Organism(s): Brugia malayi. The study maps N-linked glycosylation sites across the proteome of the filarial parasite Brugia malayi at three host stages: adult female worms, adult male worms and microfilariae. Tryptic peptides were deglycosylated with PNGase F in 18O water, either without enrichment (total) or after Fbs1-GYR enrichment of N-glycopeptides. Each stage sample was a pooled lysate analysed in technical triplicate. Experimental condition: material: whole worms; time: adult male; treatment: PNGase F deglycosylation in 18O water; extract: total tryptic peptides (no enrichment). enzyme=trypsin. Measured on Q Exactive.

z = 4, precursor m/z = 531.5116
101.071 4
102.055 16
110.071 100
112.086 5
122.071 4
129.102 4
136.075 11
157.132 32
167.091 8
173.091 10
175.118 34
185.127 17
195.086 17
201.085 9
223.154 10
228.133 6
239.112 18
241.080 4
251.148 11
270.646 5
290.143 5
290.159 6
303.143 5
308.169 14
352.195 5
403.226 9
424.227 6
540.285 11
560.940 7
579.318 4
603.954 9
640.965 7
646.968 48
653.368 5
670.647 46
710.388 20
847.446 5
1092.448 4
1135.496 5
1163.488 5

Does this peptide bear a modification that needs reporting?
No, nothing to report.

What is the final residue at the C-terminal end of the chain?
Arginine, written R.

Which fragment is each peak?
- 175.12: y1 +R
- 290.14: y2 +D
- 403.23: y3 +I
- 540.29: y4 +H
- 270.65: y4^2
- 653.37: y5 +L
- 710.39: y6 +G
- 847.45: y7 +H
- 424.23: y7^2
- 560.94: y13^3
- 603.95: y14^3 +E
- 646.97: y15^3 +E
- 670.65: y16^3 +A
- 185.13: b2 +LA
- 157.13: a2
- 167.09: internal-HG-CO
- 173.09: internal-AE-CO
- 195.09: internal-HG
- 201.09: internal-AE
- 223.15: internal-LH-CO
- 251.15: internal-LH
- 308.17: internal-HGL
- 101.07: imm Q
- 102.06: imm E
- 110.07: imm H
- 112.09: imm R-NH3
- 136.08: imm Y

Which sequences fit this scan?
LAEEYRQEQEHGLHIDR
Confidence: 0.99

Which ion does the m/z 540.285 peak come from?
m/z 540.285 is labelled y4, which refers to the last 4 residues (HIDR), charge 1+.

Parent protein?
Myosin heavy chain B (MHC B), putative (Bm3307, A0A4E9FJB5), residues 1779 to 1795 (not unique: other genes encoding it, 2).

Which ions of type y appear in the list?
y1, y2, y3, y4, y5, y6, y7, y13, y14, y15 and y16.